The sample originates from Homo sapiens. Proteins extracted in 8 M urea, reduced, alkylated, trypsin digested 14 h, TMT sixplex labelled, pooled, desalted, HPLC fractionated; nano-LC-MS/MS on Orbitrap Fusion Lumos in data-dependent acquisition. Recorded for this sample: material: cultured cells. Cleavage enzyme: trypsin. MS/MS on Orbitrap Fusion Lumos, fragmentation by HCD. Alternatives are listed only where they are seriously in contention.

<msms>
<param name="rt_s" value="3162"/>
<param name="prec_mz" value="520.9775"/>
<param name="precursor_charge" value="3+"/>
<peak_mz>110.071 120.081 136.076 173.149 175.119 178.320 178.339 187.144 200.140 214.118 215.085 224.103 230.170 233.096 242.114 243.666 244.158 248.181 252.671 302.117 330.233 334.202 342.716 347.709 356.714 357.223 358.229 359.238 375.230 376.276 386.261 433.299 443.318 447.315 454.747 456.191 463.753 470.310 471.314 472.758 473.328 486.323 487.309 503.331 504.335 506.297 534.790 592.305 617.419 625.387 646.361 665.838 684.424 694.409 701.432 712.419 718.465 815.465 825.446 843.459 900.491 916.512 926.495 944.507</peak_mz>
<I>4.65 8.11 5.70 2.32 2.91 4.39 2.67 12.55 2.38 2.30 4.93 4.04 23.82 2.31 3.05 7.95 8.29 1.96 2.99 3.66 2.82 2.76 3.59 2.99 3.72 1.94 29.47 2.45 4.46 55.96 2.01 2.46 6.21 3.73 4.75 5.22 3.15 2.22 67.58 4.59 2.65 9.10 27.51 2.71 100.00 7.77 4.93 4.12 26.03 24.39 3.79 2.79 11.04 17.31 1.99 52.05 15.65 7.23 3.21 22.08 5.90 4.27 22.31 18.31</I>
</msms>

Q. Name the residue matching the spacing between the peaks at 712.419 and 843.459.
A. Delta = 131.040; match: methionine (M) (residue mass 131.040).

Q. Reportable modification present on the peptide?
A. Yes. Present: a TMT 6/10/11-plex tag on the N-terminus and a TMT 6/10/11-plex tag on K10.

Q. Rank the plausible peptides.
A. [TMT6plex]-QLPGSMTIQK[TMT6plex] (99%)

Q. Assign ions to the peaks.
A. 215.085 int MT-H2O, 224.103 int PGS-H2O, 230.170 cleaved tag, 233.096 int MT, 242.114 int PGS, 244.158 y2-NH3 2+, 252.671 y2 2+, 330.233 a1, 358.229 b1, 376.276 y1, 443.318 a2, 471.314 b2, 486.323 y2-H2O, 487.309 y2-NH3, 504.335 y2, 617.419 y3, 625.387 b4, 684.424 a5, 694.409 b5-H2O, 712.419 b5, 718.465 y4, 815.465 a6, 825.446 b6-H2O, 843.459 b6, 916.512 a7, 926.495 b7-H2O, 944.507 b7

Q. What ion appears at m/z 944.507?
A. m/z 944.507: b7, the first 7 residues (QLPGSMT), charge 1+.

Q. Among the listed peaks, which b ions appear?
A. b1, b2, b4, b5, b6 and b7.